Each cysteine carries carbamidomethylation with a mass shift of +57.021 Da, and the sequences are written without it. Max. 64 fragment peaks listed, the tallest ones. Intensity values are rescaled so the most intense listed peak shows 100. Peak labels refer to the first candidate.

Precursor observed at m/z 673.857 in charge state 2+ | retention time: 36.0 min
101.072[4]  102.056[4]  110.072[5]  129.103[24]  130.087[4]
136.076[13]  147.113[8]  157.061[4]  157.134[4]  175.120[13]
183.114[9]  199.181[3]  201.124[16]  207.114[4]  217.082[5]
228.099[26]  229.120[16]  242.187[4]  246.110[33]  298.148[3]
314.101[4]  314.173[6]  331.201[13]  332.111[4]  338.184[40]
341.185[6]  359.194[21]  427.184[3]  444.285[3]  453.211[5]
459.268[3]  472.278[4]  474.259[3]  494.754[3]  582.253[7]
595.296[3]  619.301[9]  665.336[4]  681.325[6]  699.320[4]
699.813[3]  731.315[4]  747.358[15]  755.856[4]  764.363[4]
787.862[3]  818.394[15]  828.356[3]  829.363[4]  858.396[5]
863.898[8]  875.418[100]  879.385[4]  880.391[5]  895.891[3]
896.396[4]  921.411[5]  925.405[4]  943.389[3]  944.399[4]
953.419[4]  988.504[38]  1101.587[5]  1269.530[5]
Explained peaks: y1 +R at 175.120, y4 +QGV at 459.268, y5 +C at 619.301, y6 +Q at 747.358, y7 +A at 818.394, y8 +G at 875.418, y9 +L at 988.504, y9^2 at 494.754, y10 +L at 1101.587, b3 +SSA at 246.110, b4 +L at 359.194, b5 +L at 472.278, y8-NH3 at 858.396, b2-H2O at 157.061, b3-H2O at 228.099, b4-H2O at 341.185, a4 at 331.201, a5 at 444.285, prec-NH3^2 at 665.336, imm. Q at 101.072
ID: SSALLGAQCQGVR (confidence 90%)
Modifications: only the fixed ones
Calculated monoisotopic mass: 1345.6772 Da
Bonds covered: 8 of 12
Likely also present: LDSELKNM(+15.99)QDM(+15.99)VEDYR, charge 3, m/z 673.30; its peaks: b2 at 229.120, y2 at 338.184, y3 at 453.211, y4 at 582.253, y5 at 681.325, y6 at 828.356, y7 at 943.389

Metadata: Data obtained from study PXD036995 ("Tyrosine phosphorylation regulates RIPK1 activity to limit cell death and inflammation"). This sample is of Homo sapiens origin. The study asks how tyrosine phosphorylation of RIPK1 regulates TNF-induced cell death and inflammation. For the proteomics part, Flag-tagged human RIPK1 was overexpressed in HEK293T cells and immunoprecipitated to identify associated proteins, including candidate kinases, by LC-MS/MS of excised gel bands. Experimental condition: strain: HEK293T; material: cells; genotype: overexpression of Flag-tagged human RIPK1; treatment: anti-Flag pull-down of Flag-RIPK1; extract: anti-Flag immunoprecipitate, in-gel tryptic digest. Protein cleavage by trypsin. Run on Orbitrap Fusion, fragmented with HCD.